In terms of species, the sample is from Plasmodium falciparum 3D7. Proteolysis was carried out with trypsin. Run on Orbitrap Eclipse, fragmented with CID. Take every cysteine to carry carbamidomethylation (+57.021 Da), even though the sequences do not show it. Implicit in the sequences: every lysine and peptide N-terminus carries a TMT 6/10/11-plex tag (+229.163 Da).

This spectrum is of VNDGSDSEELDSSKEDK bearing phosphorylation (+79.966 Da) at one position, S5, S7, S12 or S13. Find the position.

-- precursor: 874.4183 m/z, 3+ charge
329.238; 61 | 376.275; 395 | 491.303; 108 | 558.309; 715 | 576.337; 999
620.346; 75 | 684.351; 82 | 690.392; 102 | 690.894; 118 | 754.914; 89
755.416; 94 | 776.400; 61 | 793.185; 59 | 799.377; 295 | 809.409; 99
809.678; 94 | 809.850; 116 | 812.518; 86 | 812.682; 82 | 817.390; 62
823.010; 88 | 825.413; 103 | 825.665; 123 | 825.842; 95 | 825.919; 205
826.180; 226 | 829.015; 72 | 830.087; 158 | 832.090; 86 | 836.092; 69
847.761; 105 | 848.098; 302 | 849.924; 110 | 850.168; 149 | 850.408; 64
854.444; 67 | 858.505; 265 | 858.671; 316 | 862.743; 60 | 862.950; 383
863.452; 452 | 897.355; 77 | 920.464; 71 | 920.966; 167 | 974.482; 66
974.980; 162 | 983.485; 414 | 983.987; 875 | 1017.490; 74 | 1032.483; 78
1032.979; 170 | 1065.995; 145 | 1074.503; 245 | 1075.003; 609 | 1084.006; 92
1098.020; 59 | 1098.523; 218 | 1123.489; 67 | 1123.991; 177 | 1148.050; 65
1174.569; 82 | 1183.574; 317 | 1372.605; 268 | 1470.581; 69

y11²⁺ at 862.950, b6 at 897.355 and y12²⁺ at 920.464 can be matched with the modification on S5, but not with it on S7. Modification at S5 explains y6²⁺ at 576.337, y8²⁺ at 690.392 and y11²⁺ at 862.950; modification at S12 does not. Ion(s) y6²⁺ at 576.337, y8²⁺ at 690.392 and y11²⁺ at 862.950: match for S5, no match for S13. The modified residue is S5: VNDGS(ph)DSEELDSSKEDK.

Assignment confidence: confident, 98%
Fragment matches: 576.337 [y6²⁺] | 983.987 [y14-H3PO4²⁺+i] | 558.309 [b3] | 1075.003 [b16-H3PO4²⁺+i] | 863.452 [y11²⁺+i] | 983.485 [y14-H3PO4²⁺] | 376.275 [y1] | 862.950 [y11²⁺] | 799.377 [b6-H3PO4] | 1372.605 [b11-H3PO4] | 1074.503 [b16-H3PO4²⁺] | 1123.991 [b16²⁺+i] | 1032.979 [y14²⁺+i] | 690.894 [y8²⁺+i] | 491.303 [y2] | 690.392 [y8²⁺] | 755.416 [y9²⁺+i] | 754.914 [y9²⁺] | 684.351 [b5-H3PO4] | 1032.483 [y14²⁺] | 897.355 [b6] | 620.346 [y3] | 920.464 [y12²⁺] | 1470.581 [b11] | 1123.489 [b16²⁺] | 854.444 [y11-NH3²⁺] | 329.238 [b1] | 1098.020 [y16-H3PO4²⁺]